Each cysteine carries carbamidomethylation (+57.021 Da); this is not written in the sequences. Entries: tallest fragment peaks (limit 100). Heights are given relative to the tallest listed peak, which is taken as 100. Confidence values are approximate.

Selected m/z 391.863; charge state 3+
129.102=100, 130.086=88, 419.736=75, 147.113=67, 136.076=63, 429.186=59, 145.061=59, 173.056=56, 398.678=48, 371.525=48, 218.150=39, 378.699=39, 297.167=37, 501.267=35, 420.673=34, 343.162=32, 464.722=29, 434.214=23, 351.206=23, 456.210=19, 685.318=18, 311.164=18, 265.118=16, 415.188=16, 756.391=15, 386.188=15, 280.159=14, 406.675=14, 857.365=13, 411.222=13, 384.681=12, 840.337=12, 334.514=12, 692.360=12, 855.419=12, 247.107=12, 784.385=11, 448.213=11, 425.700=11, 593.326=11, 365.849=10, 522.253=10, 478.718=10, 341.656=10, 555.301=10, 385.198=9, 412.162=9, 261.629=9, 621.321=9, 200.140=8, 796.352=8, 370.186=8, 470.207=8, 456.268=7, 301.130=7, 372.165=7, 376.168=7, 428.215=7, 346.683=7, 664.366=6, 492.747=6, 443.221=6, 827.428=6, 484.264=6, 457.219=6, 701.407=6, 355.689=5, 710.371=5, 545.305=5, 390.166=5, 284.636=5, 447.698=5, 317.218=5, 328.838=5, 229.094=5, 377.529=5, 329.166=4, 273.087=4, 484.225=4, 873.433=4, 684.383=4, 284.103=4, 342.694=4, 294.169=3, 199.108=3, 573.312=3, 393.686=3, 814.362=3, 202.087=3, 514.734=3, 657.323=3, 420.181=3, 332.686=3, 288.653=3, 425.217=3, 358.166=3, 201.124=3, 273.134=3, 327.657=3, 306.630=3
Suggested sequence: [Carbamyl]-EYHRNNVAK
P(correct): 85%
Alternative assignments: something else, 15%
Mods: carbamylation on the N-terminus
Calculated monoisotopic mass: 1172.5687 Da
Share of listed intensity explained: 56%
Bond coverage: 8 of 8
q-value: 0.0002
Species: Trichoplusia ni
Fragment ions: 129.10 (y1-H2O); 130.09 (y1-NH3); 136.08 (Y immonium); 145.06 (a1); 147.11 (y1); 173.06 (b1); 200.14 (y2-H2O); 201.12 (y2-NH3); 218.15 (y2); 229.09 (int(NN)); 273.13 (int(YH-CO)); 280.16 (y7 3+); 294.17 (int(HR)); 301.13 (int(YH)); 306.63 (b4-NH3 2+); 317.22 (y3); 334.51 (y8 3+); 342.69 (y6-NH3 2+); 351.21 (y6 2+); 372.17 (b5 2+); 386.19 (precursor-NH3 3+); 411.22 (y7-NH3 2+); 419.74 (y7 2+); 420.18 (b6-H2O 2+); 420.67 (b6-NH3 2+); 429.19 (b6 2+); 470.21 (b7-NH3 2+); 478.72 (b7 2+); 484.26 (int(RNNV)); 501.27 (y8 2+); 522.25 (int(HRNN)); 545.31 (y5); 684.38 (y6-NH3); 701.41 (y6); 840.34 (b6-NH3); 857.37 (b6)

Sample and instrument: The sample was obtained from Trichoplusia ni. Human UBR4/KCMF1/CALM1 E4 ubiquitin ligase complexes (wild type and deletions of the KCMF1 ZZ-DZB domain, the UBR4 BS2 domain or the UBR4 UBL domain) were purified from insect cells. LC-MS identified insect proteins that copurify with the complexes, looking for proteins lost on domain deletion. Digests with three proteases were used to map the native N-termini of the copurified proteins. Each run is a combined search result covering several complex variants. Sample conditions: strain: High Five cells; material: purified recombinant human UBR4/KCMF1/CALM1 complex with copurified insect proteins; extract: HisTrap affinity and size-exclusion purification. Proteins were subjected to digestion with trypsin. Instrument = Orbitrap Exploris 480; fragmentation = HCD.